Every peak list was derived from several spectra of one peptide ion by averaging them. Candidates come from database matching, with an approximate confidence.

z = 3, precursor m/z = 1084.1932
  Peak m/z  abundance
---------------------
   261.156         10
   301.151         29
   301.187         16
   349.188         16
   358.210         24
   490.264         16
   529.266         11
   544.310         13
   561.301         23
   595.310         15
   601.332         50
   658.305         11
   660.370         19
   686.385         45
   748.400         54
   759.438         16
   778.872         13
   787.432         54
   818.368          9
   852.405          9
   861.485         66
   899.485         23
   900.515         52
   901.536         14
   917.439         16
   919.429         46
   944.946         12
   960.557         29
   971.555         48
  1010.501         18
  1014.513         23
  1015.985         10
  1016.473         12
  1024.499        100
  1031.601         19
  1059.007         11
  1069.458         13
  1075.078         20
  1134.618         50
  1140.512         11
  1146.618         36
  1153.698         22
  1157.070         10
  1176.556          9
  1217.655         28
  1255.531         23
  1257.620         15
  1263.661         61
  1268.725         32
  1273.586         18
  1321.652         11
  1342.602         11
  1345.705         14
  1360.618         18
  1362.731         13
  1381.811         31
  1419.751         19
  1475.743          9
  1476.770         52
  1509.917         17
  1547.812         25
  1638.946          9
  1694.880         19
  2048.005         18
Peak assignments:
ion	m/z
int(DGK)	301.151
y6	686.385
y7	787.432
y8	900.515
y9	971.555
y10	1134.618
b22++	1140.512
b12-H2O	1255.531
y11	1263.661
y12-NH3	1345.705
y12	1362.731
y13	1419.751
y14	1476.770
y15	1547.812
y16	1694.880
Candidate peptides:
1. SN(+0.98)FDGKNHDTGVSPVFAGGVEYAITPEIATR - 55%
2. SNFDGKN(+0.98)HDTGVSPVFAGGVEYAITPEIATR - 35%

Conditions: The sample was taken from Escherichia coli. Fragmentation: HCD.